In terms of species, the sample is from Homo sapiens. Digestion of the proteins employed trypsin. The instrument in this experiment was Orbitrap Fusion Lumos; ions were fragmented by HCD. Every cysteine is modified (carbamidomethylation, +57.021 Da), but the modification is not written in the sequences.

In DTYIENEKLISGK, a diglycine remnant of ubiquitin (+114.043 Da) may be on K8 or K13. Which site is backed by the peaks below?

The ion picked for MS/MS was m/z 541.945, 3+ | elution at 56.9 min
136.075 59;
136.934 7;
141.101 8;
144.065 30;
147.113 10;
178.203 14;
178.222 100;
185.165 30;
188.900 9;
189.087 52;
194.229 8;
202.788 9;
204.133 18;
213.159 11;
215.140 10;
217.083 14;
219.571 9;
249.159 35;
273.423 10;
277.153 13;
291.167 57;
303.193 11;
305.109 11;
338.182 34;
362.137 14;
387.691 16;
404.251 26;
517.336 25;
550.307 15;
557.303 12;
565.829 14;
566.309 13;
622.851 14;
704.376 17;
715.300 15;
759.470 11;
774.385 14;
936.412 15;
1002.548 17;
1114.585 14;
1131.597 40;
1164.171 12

The modification is on K8: DTYIENEK(+114.04)LISGK. The ion evidence from y3 at 291.167, y4 at 404.251 and y5 at 517.336 matches a modified K8 and not a modification on K13.

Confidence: near certain
Labelled peaks:
136.075  imm Y
147.113  y1
189.087  a2
204.133  y2
217.083  b2
249.159  int YI-CO
277.153  int YI
291.167  y3
362.137  b3-H2O
404.251  y4
517.336  y5
557.303  y9-H2O++
566.309  y9++
622.851  y10++
704.376  y11++
759.470  y6
1002.548  y8
1114.585  y9-NH3
1131.597  y9